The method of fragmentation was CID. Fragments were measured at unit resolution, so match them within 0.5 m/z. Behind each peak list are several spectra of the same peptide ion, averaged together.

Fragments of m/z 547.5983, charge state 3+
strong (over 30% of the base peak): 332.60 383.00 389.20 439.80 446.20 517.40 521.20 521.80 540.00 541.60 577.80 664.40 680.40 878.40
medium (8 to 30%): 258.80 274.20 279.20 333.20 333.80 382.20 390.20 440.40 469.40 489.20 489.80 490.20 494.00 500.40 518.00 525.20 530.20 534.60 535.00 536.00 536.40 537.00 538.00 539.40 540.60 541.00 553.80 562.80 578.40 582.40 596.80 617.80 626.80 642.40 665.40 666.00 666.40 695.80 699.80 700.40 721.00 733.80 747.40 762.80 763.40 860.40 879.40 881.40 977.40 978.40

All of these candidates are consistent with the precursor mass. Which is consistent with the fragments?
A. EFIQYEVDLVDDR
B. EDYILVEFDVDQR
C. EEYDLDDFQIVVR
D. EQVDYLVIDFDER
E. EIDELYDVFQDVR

E, i.e. EIDELYDVFQDVR. Matches (b and y ions) = 3 for A, 6 for B, 3 for C, 1 for D and 15 for E.

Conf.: 99%
Peaks accounted for: 274.20 is y2, 332.60 is y5++, 382.20 is y6++ or b6++, 389.20 is y3, 439.80 is b7++ or y7++, 489.20 is b8++, 517.40 is y4, 521.20 is y8++, 541.60 is prec-H2O+++, 562.80 is b9++, 577.80 is y9++, 626.80 is b10++, 642.40 is y10++, 664.40 is y5, 665.40 is y5 M+1, 699.80 is y11++, 733.80 is b12++, 763.40 is y6 or b6, 860.40 is b7-H2O or y7-H2O, 878.40 is y7 or b7, 977.40 is b8, 978.40 is b8 M+1